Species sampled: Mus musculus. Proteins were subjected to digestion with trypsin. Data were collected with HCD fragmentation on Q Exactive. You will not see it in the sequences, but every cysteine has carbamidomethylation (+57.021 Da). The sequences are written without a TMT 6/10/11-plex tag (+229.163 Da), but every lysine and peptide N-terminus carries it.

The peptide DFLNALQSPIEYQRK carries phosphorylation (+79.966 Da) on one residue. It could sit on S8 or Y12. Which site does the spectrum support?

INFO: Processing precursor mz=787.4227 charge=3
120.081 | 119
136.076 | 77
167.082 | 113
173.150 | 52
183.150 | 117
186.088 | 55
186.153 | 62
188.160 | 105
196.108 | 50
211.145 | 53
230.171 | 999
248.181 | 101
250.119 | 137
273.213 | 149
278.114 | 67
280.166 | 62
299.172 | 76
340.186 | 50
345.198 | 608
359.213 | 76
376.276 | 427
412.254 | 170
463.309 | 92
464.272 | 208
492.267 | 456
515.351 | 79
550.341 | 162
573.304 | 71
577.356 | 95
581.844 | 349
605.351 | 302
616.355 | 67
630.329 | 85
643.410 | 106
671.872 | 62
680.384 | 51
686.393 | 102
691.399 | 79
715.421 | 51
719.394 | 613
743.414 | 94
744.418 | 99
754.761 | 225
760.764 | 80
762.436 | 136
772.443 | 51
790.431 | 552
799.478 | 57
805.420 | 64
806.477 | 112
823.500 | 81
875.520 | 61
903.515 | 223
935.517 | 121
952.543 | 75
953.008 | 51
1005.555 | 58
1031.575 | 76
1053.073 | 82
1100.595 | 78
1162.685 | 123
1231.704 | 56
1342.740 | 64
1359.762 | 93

The ion evidence from y4++ at 412.254, y7++ at 581.844 and y7 at 1162.685 matches a modified S8 and not a modification on Y12. The modification is located at S8, i.e. DFLNALQS[Phospho]PIEYQRK.

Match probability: 0.99
Fragment assignments: 376.276 [y1], 823.500 [y4], 412.254 [y4++], 952.543 [y5], 1162.685 [y7], 581.844 [y7++], 345.198 [b1], 492.267 [b2], 605.351 [b3], 719.394 [b4], 790.431 [b5], 903.515 [b6], 1031.575 [b7], 515.351 [y2-NH3], 643.410 [y3-NH3], 806.477 [y4-NH3], 935.517 [y5-NH3], 1231.704 [y8-H3PO4], 616.355 [y8-H3PO4++], 1359.762 [y9-H3PO4], 680.384 [y9-H3PO4++], 772.443 [y11-H3PO4++], 1100.595 [b8-H3PO4], 464.272 [a2], 577.356 [a3], 691.399 [a4], 762.436 [a5], 875.520 [a6], 754.761 [parent-H3PO4+++], 183.150 [internal-PI-CO], 186.088 [internal-NA], 211.145 [internal-PI], 299.172 [internal-LNA], 340.186 [internal-PIE], 120.081 [imm F], 136.076 [imm Y], 230.171 [intact tag]